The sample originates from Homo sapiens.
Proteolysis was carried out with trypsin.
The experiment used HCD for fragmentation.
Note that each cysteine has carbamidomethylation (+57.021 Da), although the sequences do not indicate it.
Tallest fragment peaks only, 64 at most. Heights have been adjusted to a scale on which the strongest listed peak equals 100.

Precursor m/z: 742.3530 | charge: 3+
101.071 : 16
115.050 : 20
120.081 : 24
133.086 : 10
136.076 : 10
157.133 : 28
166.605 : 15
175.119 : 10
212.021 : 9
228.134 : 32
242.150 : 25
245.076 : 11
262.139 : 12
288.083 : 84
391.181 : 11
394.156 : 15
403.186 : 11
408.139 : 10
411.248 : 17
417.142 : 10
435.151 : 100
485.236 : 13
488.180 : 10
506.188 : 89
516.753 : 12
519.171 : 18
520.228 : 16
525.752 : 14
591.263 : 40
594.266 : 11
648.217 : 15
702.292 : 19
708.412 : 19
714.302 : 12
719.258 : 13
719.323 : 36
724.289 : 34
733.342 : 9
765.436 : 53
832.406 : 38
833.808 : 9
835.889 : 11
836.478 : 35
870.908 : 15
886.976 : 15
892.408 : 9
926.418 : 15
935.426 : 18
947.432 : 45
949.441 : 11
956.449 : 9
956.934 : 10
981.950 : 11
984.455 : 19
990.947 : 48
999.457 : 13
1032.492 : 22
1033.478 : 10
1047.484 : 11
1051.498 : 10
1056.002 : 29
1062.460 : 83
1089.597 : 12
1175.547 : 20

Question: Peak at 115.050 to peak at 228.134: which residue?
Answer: Subtraction gives 113.084, which matches the residue mass of leucine or isoleucine (L/I) (113.084).

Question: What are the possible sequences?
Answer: [Carbamyl]-ALQEAHQQTLDDLQAEEDK (99%)

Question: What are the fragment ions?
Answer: 1062.460 y9, 990.947 y17-NH3++, 947.432 y8, 591.263 y5, 832.406 y7, 719.323 y6, 228.134 b2, 1056.002 y18++, 242.150 internal LQ, 1032.492 b9-H2O, 1175.547 y10, 115.050 b1, 702.292 y6-NH3, 935.426 y16++, 520.228 y4, 101.071 imm(Q), 926.418 y16-H2O++, 870.908 y15++, 525.752 b9++, 999.457 y17++, 485.236 b4, 262.139 y2, 391.181 y3, 949.441 b8, 245.076 internal ED, 1047.484 y18-NH3++, 1033.478 b9-NH3